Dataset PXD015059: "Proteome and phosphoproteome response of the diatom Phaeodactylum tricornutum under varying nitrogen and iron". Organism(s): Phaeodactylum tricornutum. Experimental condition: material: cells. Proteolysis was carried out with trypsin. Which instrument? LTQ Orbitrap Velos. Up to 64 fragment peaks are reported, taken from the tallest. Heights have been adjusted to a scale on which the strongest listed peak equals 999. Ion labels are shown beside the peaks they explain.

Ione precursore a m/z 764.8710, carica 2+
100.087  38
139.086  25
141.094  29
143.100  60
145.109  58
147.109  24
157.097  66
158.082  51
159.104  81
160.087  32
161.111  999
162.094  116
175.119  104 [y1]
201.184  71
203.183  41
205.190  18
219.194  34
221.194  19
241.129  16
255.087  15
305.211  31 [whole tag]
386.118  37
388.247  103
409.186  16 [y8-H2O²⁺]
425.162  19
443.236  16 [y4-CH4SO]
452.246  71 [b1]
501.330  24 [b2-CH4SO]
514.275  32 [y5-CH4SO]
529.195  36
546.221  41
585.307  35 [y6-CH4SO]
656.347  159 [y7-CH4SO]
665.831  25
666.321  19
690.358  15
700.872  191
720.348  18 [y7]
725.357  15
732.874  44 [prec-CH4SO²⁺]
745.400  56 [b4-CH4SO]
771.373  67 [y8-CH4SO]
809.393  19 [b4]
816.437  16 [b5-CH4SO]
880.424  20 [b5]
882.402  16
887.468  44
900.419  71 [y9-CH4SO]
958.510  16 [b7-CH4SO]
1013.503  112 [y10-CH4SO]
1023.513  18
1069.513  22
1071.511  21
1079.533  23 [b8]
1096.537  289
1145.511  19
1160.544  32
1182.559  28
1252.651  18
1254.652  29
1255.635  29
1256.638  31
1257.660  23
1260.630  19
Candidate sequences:
1. [iTRAQ8plex]-M[Oxidation]LEDAAAGQM[Oxidation]R (fairly high, 90%)
Mods: an iTRAQ 8-plex tag on the N-terminus, oxidation on M1 and oxidation on M10 | Formula: C54[13C]7H105N18[15N]O22S2 | Error: -3.5 ppm | Share of listed intensity explained: 24% | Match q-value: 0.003 | Source protein: Acetyl-coa carboxylase (ACC1, B7G7S4) | Protein positions: 2013-2023 | Taxon: Phaeodactylum tricornutum | Residues whose order the peaks leave open: L2-D4, A6-G8, Q9-M10